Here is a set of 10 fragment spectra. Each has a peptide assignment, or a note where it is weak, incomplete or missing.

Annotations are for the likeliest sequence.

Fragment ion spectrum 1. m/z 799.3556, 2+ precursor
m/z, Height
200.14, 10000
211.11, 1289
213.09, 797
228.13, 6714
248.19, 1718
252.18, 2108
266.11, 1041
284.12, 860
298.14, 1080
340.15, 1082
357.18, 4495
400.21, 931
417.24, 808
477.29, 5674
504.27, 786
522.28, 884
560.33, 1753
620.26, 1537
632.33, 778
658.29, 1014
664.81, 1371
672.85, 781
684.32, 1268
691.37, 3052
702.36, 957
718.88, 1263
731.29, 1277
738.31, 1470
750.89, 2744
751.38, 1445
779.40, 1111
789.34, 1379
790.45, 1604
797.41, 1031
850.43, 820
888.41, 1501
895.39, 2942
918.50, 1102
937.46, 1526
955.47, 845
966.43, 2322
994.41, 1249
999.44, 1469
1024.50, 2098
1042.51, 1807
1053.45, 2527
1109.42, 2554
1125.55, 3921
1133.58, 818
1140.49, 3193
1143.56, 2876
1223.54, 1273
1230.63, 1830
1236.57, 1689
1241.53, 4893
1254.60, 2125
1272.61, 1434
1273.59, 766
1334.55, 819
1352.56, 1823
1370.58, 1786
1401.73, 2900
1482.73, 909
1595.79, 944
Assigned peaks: 620.26 (y5+), 895.39 (y7+ +FQ), 966.43 (y8+ +A), 1053.45 (y9+ +S), 1140.49 (y10+ +S), 1241.53 (y11+ +T), 1370.58 (y12+ +E), 228.13 (b2+ +NL), 357.18 (b3+ +E), 522.28 (y5-H3PO4+), 731.29 (y6-NH3+), 797.41 (y7-H3PO4+), 955.47 (y9-H3PO4+), 1042.51 (y10-H3PO4+), 1143.56 (y11-H3PO4+), 1223.54 (y11-H2O+), 1272.61 (y12-H3PO4+), 1352.56 (y12-H2O+), 211.11 (b2-NH3+), 340.15 (b3-NH3+), 200.14 (a2+)
Matches:
1. NLETSSAFQSSS(ph)QK(+4) (70%)
2. NLETSSAFQSS(ph)SQK(+4) (20%)
3. NLETSSAFQS(ph)SSQK(+4) (10%)
Positional isomers that this scan does not fully resolve.

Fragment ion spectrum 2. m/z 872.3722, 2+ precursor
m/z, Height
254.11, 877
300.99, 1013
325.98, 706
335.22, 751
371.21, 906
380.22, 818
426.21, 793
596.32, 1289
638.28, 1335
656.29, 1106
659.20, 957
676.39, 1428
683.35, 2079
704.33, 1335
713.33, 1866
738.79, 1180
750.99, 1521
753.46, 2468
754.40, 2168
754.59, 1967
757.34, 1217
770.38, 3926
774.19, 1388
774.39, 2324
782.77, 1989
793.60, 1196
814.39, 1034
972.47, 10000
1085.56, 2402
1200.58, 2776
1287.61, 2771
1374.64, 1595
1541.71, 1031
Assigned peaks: 335.22 (y3+ +GPR(+6)), 596.32 (y6+ +SSS), 683.35 (y7+ +S), 770.38 (y8+ +S), 972.47 (y10+ +TT), 1085.56 (y11+ +L), 1200.58 (y12+ +D), 1287.61 (y13+ +S), 1374.64 (y14+ +S), 659.20 (b6+)
Matches:
1. T(ph)TSSSDLTTSSSSSGPR(+6) (30%)
2. TTS(ph)SSDLTTSSSSSGPR(+6) (30%)
3. TT(ph)SSSDLTTSSSSSGPR(+6) (25%)
4. TTSS(ph)SDLTTSSSSSGPR(+6) (10%)
Positional isomers that this scan does not fully resolve.

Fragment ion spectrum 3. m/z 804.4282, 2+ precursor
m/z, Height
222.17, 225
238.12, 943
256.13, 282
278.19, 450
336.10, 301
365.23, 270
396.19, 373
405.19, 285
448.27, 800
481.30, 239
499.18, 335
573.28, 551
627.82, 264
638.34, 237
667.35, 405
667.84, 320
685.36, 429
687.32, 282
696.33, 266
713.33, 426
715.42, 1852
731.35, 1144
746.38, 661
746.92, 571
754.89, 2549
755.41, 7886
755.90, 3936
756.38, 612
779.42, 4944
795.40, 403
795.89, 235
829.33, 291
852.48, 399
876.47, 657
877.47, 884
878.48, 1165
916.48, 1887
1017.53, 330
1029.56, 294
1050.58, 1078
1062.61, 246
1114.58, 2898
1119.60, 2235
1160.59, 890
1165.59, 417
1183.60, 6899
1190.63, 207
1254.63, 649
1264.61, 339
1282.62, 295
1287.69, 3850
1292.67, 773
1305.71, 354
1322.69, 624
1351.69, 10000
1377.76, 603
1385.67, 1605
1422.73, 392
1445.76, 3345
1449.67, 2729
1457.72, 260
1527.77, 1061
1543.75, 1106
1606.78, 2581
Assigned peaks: 222.17 (y2+ +AK(+4)), 448.27 (y4+ +PE), 1029.56 (y9+), 1160.59 (b9+), 1457.72 (b12+ +PEA), 481.30 (b4-H3PO4+), 1062.61 (b9-H3PO4+)
Matches:
1. R(+6)SR(+6)S(ph)PLELEPEAK(+4) (35%)
2. R(+6)S(ph)R(+6)SPLELEPEAK(+4) (15%)
Positional isomers that this scan does not fully resolve.

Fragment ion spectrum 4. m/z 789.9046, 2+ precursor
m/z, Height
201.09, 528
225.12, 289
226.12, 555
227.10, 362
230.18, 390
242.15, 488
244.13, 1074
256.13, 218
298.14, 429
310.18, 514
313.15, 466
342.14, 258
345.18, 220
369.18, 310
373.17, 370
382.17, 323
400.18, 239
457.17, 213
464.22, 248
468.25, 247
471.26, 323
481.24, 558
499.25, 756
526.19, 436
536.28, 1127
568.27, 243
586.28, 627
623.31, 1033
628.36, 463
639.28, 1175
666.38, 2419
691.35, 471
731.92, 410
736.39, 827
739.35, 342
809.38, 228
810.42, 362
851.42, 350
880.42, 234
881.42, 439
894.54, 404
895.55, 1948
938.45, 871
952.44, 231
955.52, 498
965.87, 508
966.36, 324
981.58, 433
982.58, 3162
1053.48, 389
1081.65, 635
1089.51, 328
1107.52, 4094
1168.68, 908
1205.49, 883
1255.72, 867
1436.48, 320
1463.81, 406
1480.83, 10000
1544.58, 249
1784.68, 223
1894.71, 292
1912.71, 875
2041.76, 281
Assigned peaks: 666.38 (y6+), 895.55 (y8+ +PK(+4)), 982.58 (y9+ +S), 1081.65 (y10+ +V), 1168.68 (y11+ +S), 1255.72 (y12+ +S), 628.36 (y12++), 226.12 (b3-H3PO4+), 313.15 (b4-H3PO4+), 400.18 (b5-H3PO4+), 499.25 (b6-H3PO4+), 586.28 (b7-H3PO4+)
Matches:
1. GS(ph)VSSVSPK(+4)PPSSFK(+4) (85%)
2. GSVS(ph)SVSPK(+4)PPSSFK(+4) (15%)
Positional isomers that this scan does not fully resolve.
Calculated mass: 1577.7942 Da; Intensity explained: 26%; Order not shown by the fragments: G1-V3, P8-K9, P10-K15

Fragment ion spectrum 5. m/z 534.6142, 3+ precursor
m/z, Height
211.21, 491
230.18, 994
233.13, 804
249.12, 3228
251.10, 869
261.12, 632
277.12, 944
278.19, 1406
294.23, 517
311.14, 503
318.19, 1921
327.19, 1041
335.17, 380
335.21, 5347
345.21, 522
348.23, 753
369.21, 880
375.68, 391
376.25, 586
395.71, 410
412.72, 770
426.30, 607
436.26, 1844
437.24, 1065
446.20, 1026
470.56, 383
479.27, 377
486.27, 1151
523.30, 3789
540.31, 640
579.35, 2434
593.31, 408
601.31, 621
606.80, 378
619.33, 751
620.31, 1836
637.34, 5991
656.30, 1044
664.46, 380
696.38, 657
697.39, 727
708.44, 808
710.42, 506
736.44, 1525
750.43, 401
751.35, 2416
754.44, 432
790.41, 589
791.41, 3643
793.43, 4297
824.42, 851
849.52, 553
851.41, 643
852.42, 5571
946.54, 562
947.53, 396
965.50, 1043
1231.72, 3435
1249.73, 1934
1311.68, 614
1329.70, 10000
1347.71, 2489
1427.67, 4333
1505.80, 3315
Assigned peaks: 335.21 (y3+ +PGR(+6)), 436.26 (y4+ +T), 523.30 (y5+ +S), 637.34 (y6+ +N), 750.43 (y7+ +I), 946.54 (y9+ +PV), 656.30 (b6+), 852.42 (b8+ +PV), 965.50 (b9+ +I), 318.19 (y3-NH3+), 619.33 (y6-H2O+), 620.31 (y6-NH3+), 754.44 (b8-H3PO4+), 824.42 (a8+), 426.30 (internal-PK(+4)PV)
Matches:
1. SGTT(ph)PK(+4)PVINSTPGR(+6) (55%)
2. SGT(ph)TPK(+4)PVINSTPGR(+6) (20%)
3. S(ph)GTTPK(+4)PVINSTPGR(+6) (15%)
Positional isomers that this scan does not fully resolve.

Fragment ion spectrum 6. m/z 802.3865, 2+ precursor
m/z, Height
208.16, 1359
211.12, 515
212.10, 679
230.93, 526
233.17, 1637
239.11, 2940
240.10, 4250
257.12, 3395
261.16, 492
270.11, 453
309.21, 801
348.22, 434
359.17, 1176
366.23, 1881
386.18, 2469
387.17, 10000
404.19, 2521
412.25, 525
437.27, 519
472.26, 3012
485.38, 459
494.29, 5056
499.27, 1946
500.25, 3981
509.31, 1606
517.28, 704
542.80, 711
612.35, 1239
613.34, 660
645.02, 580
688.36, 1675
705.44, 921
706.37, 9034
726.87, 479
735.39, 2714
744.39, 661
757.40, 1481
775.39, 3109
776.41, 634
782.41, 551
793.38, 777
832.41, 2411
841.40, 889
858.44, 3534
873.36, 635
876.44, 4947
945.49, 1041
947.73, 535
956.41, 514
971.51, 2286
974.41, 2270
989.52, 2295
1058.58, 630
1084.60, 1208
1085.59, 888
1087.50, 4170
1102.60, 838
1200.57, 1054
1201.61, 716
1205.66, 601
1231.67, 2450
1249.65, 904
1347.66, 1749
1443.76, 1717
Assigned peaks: 208.16 (y2+ +GK(+4)), 309.21 (y3+ +T), 366.23 (y4+ +G), 437.27 (y5+ +A), 494.29 (y6+ +G), 706.37 (y8+ +PD), 873.36 (y9+ +S(ph)), 974.41 (y10+ +T), 1087.50 (y11+ +L), 1347.66 (y13+ +FI), 257.12 (b2+ +QQ), 404.19 (b3+ +F), 517.28 (b4+ +I), 348.22 (y4-H2O+), 688.36 (y8-H2O+), 775.39 (y9-H3PO4+), 876.44 (y10-H3PO4+), 956.41 (y10-H2O+), 989.52 (y11-H3PO4+), 1102.60 (y12-H3PO4+), 239.11 (b2-H2O+), 240.10 (b2-NH3+), 386.18 (b3-H2O+), 387.17 (b3-NH3+), 500.25 (b4-NH3+), 612.35 (b5-H2O+), 793.38 (precursor-H2O++), 233.17 (internal-FI-CO), 261.16 (internal-FI)
Matches:
1. QQFILTS(ph)PDGAGTGK(+4) (99%)
Calculated mass: 1602.7593 Da; Intensity explained: 65%; Order not shown by the fragments: P8-D9, G14-K15

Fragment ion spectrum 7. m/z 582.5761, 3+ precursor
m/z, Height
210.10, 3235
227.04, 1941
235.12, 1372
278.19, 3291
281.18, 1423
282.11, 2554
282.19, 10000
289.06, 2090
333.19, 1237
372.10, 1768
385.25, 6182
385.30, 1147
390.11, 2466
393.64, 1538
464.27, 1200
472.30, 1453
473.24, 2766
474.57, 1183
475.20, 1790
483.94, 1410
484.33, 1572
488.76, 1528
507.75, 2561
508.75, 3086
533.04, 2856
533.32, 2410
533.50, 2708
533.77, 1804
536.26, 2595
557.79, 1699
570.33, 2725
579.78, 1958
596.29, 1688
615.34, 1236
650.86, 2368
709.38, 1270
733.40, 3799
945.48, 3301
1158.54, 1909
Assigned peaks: 385.25 (y3+ +PHK(+4)), 570.33 (y5+ +GQ), 733.40 (y6+ +Y), 945.48 (y8+ +PD), 473.24 (y8++), 507.75 (y9-H3PO4++), 536.26 (y10-H3PO4++), 1158.54 (y11-H3PO4+), 579.78 (y11-H3PO4++)
Matches:
1. ADMTASGS(ph)PDYGQPHK(+4) (85%)
Calculated mass: 1744.7066 Da; Intensity explained: 30%; Order not shown by the fragments: A1-S8, P9-D10, G12-Q13, P14-K16

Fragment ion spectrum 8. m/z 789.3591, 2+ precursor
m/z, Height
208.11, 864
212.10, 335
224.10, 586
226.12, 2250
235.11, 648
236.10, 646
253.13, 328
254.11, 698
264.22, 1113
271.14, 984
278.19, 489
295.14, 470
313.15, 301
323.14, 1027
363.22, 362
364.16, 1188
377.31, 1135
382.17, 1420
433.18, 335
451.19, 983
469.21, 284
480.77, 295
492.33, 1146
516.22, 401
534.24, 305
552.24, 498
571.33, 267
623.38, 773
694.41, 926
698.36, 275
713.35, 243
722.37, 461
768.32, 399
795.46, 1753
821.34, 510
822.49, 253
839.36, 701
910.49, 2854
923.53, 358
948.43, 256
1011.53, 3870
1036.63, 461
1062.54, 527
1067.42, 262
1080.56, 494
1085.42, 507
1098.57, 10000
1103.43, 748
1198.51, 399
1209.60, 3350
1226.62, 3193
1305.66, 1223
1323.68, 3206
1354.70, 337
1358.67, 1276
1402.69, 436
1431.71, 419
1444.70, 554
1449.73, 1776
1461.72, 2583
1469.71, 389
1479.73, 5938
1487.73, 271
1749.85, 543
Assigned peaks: 264.22 (y2+ +LK(+4)), 377.31 (y3+ +L), 492.33 (y4+ +D), 623.38 (y5+ +M), 694.41 (y6+ +A), 795.46 (y7+ +T), 910.49 (y8+ +D), 1011.53 (y9+ +T), 1098.57 (y10+ +S), 1226.62 (y11+ +Q), 1323.68 (y12+ +P), 1080.56 (y10-H2O+), 1209.60 (y11-NH3+), 254.11 (b3-H3PO4+), 382.17 (b4-H3PO4+), 469.21 (b5-H3PO4+), 1103.43 (b11-H3PO4+), 226.12 (internal-PQ), 295.14 (internal-PQS-H2O), 313.15 (internal-PQS)
Matches:
1. SS(ph)PQSTDTAMDLLK(+4) (60%)
2. S(ph)SPQSTDTAMDLLK(+4) (40%)
Positional isomers that this scan does not fully resolve.

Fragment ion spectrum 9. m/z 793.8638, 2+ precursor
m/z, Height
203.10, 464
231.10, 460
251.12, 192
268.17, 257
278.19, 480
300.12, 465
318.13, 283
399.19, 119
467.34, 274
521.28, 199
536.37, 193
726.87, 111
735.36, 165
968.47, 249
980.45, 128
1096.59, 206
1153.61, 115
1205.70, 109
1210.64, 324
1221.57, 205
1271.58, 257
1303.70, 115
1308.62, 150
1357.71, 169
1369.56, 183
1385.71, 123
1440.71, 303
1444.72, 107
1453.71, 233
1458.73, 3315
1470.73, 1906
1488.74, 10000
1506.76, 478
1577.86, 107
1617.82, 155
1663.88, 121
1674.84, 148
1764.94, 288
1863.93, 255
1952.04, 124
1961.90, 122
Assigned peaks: 268.17 (y2+ +SR(+6)), 1308.62 (y13+), 968.47 (b10+), 521.28 (y5-H3PO4+), 1096.59 (y11-H3PO4+), 1153.61 (y12-H3PO4+), 1210.64 (y13-H3PO4+), 1357.71 (y14-H3PO4+), 318.13 (b3-H2O+), 1221.57 (b13-H3PO4+), 251.12 (a2+)
Matches:
1. MFGGPGTASR(+6)PSS(ph)SR(+6) (55%)
2. MFGGPGTASR(+6)PS(ph)SSR(+6) (35%)
Positional isomers that this scan does not fully resolve.

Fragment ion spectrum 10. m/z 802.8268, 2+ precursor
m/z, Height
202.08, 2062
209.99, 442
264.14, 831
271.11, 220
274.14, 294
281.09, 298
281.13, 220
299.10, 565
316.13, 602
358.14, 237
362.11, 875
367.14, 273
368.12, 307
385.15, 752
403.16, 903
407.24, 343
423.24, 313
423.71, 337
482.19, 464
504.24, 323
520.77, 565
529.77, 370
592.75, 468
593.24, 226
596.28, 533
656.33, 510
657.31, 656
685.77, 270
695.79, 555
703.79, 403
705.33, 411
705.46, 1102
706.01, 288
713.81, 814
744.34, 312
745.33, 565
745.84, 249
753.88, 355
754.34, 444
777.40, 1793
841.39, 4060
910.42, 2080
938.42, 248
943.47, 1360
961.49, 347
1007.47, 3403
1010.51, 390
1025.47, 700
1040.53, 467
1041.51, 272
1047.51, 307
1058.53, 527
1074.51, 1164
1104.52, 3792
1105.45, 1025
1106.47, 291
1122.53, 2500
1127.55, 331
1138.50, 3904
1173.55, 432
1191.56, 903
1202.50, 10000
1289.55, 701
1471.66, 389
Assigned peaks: 423.24 (y3+ +NQR(+6)), 657.31 (y5+ +SM(ox)), 744.34 (y6+ +S), 841.39 (y7+ +P), 1105.45 (y9+ +PS(ph)), 1202.50 (y10+ +P), 1289.55 (y11+ +S), 202.08 (b2+ +NS), 316.13 (b3+ +N), 403.16 (b4+ +S), 777.40 (y7-CH4SO+), 910.42 (y8-H3PO4+), 1007.47 (y9-H3PO4+), 504.24 (y9-H3PO4++), 1104.52 (y10-H3PO4+), 1138.50 (y10-CH4SO+), 592.75 (y10-H2O++), 593.24 (y10-NH3++), 1191.56 (y11-H3PO4+), 596.28 (y11-H3PO4++), 299.10 (b3-NH3+), 385.15 (b4-H2O+), 482.19 (b5-H2O+), 362.11 (internal-PPS(ph))
Matches:
1. NSNSPPS(ph)PSSM(ox)NQR(+6) (99%)
Calculated mass: 1603.6393 Da; Intensity explained: 67%; Order not shown by the fragments: N1-S2, P6-S7, S10-M11, N12-R14

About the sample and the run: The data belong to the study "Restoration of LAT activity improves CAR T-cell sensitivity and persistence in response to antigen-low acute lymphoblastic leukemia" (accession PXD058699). The sample was sourced from Homo sapiens. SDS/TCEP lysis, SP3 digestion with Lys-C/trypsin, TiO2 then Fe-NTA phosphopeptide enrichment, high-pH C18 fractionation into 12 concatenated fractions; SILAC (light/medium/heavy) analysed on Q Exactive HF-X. enzyme=trypsin. Source instrument: Q Exactive HF-X. The peak lists were processed by MaxQuant, which moves fragments of known charge to their 1+ m/z.